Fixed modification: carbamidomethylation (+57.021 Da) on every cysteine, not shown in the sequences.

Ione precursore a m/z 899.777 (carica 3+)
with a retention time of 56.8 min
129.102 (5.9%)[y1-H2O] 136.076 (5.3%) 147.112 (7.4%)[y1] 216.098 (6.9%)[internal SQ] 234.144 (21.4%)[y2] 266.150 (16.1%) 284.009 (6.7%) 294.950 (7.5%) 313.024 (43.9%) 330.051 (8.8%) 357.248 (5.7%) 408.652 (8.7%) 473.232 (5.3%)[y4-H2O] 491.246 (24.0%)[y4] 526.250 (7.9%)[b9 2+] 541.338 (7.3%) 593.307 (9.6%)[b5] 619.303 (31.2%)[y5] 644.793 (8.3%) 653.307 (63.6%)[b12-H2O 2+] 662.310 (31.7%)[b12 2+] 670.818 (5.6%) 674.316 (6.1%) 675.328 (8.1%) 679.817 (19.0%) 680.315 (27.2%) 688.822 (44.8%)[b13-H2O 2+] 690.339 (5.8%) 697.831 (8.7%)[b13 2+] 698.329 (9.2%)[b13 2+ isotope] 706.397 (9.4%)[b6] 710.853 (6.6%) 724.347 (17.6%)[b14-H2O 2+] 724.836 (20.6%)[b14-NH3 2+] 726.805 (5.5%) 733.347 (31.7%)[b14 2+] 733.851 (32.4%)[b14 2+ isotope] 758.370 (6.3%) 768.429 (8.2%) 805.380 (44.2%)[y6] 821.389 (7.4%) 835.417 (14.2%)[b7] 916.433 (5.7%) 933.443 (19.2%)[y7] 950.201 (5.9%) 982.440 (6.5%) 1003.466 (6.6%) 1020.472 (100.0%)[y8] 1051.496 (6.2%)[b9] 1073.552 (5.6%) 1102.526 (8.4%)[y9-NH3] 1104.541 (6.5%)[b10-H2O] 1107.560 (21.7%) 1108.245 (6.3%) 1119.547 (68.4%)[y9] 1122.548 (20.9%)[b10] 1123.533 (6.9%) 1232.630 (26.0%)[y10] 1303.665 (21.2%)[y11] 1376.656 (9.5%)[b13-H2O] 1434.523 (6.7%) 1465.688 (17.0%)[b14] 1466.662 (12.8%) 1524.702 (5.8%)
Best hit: NDIHLLESEANSAAIVSQWQQESK (almost certain)
Modified residues: none
Chemical formula: C115H181N33O42
Theoretical neutral mass: 2696.3042 Da
Explained intensity: 70%
Taxon: Homo sapiens

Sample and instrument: Species sampled: Homo sapiens. Frag. method: HCD.